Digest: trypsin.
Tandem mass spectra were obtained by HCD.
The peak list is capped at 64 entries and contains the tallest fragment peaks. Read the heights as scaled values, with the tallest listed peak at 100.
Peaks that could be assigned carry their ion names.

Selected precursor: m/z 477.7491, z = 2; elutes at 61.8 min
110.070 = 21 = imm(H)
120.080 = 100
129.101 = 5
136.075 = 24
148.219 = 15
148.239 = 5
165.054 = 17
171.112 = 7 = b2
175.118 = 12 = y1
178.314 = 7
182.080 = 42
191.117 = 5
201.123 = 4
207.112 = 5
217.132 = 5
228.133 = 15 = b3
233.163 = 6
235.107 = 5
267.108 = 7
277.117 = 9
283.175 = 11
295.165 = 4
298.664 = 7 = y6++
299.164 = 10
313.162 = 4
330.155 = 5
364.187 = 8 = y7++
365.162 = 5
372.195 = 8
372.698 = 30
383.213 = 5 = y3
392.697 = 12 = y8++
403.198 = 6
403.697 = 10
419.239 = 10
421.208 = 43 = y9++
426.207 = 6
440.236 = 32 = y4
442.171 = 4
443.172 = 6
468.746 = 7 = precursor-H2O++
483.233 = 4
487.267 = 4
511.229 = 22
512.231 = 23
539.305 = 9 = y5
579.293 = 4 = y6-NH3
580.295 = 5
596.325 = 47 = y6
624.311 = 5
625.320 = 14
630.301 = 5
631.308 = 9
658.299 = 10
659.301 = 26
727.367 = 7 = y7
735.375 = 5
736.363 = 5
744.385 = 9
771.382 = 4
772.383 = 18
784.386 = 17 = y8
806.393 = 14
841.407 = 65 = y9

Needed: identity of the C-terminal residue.
Arginine [R].

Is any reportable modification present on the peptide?
Nope.

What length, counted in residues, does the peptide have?
Residues: 10.

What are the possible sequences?
IGGMGVGHAR
How sure: 99%

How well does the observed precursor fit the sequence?
Expected m/z 477.7505; deviation -3.0 ppm.

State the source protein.
Amidophosphoribosyltransferase (RHTO0S_07e06106g, A0A061AZL1, Rhodotorula toruloides), residues 67 to 76 (shared; other genes: 2).